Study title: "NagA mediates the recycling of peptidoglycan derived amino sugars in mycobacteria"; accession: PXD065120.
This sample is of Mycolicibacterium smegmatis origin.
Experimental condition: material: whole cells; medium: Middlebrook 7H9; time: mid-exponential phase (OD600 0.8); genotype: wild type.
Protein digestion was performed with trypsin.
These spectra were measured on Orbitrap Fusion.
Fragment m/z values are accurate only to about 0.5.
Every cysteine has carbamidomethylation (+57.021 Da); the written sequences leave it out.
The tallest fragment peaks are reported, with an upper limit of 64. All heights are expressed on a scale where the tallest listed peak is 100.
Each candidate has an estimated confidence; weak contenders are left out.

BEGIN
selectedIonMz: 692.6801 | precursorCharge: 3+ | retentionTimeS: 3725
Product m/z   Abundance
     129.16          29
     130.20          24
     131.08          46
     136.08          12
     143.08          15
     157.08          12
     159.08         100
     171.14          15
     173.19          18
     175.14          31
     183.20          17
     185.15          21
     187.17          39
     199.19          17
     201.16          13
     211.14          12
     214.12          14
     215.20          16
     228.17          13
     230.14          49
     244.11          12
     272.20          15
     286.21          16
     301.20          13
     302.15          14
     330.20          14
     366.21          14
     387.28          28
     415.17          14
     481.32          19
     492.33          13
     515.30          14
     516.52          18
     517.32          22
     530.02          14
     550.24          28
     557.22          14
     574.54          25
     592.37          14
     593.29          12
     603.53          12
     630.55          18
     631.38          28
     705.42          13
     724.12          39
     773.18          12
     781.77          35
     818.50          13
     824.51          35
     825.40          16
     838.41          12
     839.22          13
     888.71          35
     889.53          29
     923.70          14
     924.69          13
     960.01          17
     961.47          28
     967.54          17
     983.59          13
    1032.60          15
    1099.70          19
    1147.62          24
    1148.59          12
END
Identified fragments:
* 175.14 = y1 +R
* 387.28 = y3 +LV
* 824.51 = y7
* 961.47 = y8 +H
* 481.32 = y8(2+)
* 1032.60 = y9 +A
* 1147.62 = y10 +D
* 574.54 = y10(2+)
* 781.77 = y13(2+) +DWL
* 838.41 = y14(2+) +L
* 888.71 = y15(2+) +T
* 230.14 = b3 +SAA
* 301.20 = b4 +A
* 515.30 = b6 +TL
* 131.08 = a2
* 724.12 = y12(2+) or b14(2+)
* 825.40 = y7 iso1
* 1148.59 = y10 iso1
Call: SAAATLDWLDAHGHQDLVR, 0.99
Mods: none
Calculated mass: 2075.0185 Da
Error: +0.0 ppm
Bond coverage: 10 of 18
Protein match: ATPases involved in chromosome partitioning (MSMEI_0949, I7G4I1)
Residues: 329-347
Order not fixed by the main ion series: S1-A3, D7-L9, G13-D16, L17-V18